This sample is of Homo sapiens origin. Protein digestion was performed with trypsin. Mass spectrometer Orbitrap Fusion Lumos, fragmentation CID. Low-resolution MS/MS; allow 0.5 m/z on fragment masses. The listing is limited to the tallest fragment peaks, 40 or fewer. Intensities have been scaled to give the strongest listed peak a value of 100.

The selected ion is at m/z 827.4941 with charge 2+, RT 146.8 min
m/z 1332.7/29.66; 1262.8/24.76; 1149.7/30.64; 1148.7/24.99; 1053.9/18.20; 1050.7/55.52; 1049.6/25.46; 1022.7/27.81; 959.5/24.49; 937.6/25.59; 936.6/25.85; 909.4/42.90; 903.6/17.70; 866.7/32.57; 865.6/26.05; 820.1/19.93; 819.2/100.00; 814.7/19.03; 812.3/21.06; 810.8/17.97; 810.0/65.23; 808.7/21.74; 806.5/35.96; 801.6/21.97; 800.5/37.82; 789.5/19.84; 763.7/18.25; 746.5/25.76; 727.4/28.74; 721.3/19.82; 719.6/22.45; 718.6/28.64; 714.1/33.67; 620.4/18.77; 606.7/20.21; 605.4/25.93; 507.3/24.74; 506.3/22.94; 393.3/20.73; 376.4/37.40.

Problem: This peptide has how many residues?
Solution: Peptide length = 10 residues.

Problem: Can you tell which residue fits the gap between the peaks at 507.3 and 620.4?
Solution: Difference 113.1, in line with leucine or isoleucine (L/I) (residue mass 113.1).

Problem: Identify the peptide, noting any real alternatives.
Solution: [TMT6plex]-YLVLANMLMK[TMT6plex] (99%)

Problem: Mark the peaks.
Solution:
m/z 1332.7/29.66 ?; 1262.8/24.76 ?; 1149.7/30.64 ?; 1148.7/24.99 y8; 1053.9/18.20 ?; 1050.7/55.52 ?; 1049.6/25.46 y7; 1022.7/27.81 ?; 959.5/24.49 ?; 937.6/25.59 ?; 936.6/25.85 y6; 909.4/42.90 ?; 903.6/17.70 b6; 866.7/32.57 ?; 865.6/26.05 y5; 820.1/19.93 ?; 819.2/100.00 ?; 814.7/19.03 ?; 812.3/21.06 ?; 810.8/17.97 ?; 810.0/65.23 ?; 808.7/21.74 ?; 806.5/35.96 ?; 801.6/21.97 ?; 800.5/37.82 ?; 789.5/19.84 b5; 763.7/18.25 ?; 746.5/25.76 ?; 727.4/28.74 ?; 721.3/19.82 ?; 719.6/22.45 ?; 718.6/28.64 b4; 714.1/33.67 ?; 620.4/18.77 y3; 606.7/20.21 ?; 605.4/25.93 b3; 507.3/24.74 y2; 506.3/22.94 b2; 393.3/20.73 b1; 376.4/37.40 y1.

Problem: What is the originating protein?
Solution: COP9 signalosome complex subunit 2 (COPS2, P61201), residues 279 to 288.

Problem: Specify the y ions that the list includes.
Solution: y1, y2, y3, y5, y6, y7 and y8.